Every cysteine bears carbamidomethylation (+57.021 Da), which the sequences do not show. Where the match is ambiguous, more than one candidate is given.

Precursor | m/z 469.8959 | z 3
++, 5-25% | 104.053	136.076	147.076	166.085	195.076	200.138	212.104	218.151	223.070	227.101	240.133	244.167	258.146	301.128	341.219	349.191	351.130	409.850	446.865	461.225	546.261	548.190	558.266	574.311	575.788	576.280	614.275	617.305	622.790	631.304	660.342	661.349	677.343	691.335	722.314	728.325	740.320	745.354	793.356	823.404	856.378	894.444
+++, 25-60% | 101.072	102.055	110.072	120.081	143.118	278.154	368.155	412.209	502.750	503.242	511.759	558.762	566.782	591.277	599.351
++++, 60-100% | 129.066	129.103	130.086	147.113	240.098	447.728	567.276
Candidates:
1. EQQQAYRPEMK [secure]
Mods: none | Calculated monoisotopic mass: 1406.6612 Da | Share of listed intensity explained: 56% | Protein: Heterogeneous nuclear ribonucleoprotein U-like protein 1 (HNRNPUL1, Q9BUJ2) | Species: Homo sapiens | Precursor neutral mass: 1406.666 Da
Matched peaks: y1 (147.113) | y1-H2O (129.103) | y9-NH3++ (567.276) | b2-H2O (240.098) | y7++ (447.728) | y1-NH3 (130.086) | y2 (278.154) | y9-H2O++ (566.782) | y8-NH3++ (503.242) | y6++ (412.209) | y8++ (511.759) | a1 (102.055) | y8-H2O++ (502.750) | b3-H2O (368.155) | immonium Q (101.072) | immonium Y (136.076) | y7 (894.444) | y9++ (575.788) | y10-NH3++ (631.304) | immonium M (104.053) | y6 (823.404) | internal PE (227.101) | y5 (660.342)

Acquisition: The sample was sourced from Homo sapiens. Recorded for this sample: material: colorectal tissue, microdissected cells (FFPE); clinical group: normal mucosa. Precursors were fragmented using HCD.